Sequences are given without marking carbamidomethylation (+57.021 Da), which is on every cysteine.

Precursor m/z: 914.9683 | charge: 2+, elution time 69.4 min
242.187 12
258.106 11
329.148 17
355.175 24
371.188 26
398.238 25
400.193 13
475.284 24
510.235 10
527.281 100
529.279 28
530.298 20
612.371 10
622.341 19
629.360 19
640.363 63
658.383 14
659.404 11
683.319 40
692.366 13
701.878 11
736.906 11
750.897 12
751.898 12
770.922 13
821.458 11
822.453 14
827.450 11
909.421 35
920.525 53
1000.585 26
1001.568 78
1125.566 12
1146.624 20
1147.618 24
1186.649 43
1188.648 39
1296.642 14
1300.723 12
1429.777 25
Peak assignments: {"329.148": "y2", "400.193": "y3", "683.319": "y5", "909.421": "y7", "658.383": "b6", "821.458": "b7", "920.525": "b8", "1146.624": "b10", "622.341": "b11++", "1429.777": "b12", "750.897": "b13++", "355.175": "PWA internal", "510.235": "PEPW internal", "530.298": "PGVIY internal", "1147.618": "b10 M+1"}
Leading candidate: KYPGVIYVPEPWAFY
P(correct): 0.99
Chemical formula: C94H125N17O21; Precursor error: -0.8 ppm; Explained intensity: 35%; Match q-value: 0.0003; Source protein: Ceroid-lipofuscinosis neuronal protein 6 (CLN6, Q9NWW5); Taxon: Homo sapiens; Precursor neutral mass: 1827.922 Da; Residues the ladder does not order: K1-I6, P9-E10, F14-Y15

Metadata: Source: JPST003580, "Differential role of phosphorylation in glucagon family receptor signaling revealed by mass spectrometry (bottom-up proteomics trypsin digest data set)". Sample from Homo sapiens. The study asks which C-terminal tail residues of glucagon-family class B1 GPCRs (GCGR, GIPR, GLP-1R) become phosphorylated after agonist stimulation. In this bottom-up dataset, HEK293-derived cells transiently expressing FLAG-tagged GCGR or GIPR were stimulated for 10 min with 1 µM native peptide agonist or DMSO vehicle. In a further GCGR experiment, cells were treated with a biotinylated agonist or antagonist and the receptor was enriched on streptavidin. Receptors were immunoprecipitated or enriched and digested with trypsin for phosphopeptide quantification. Peptides were generated by digestion with trypsin.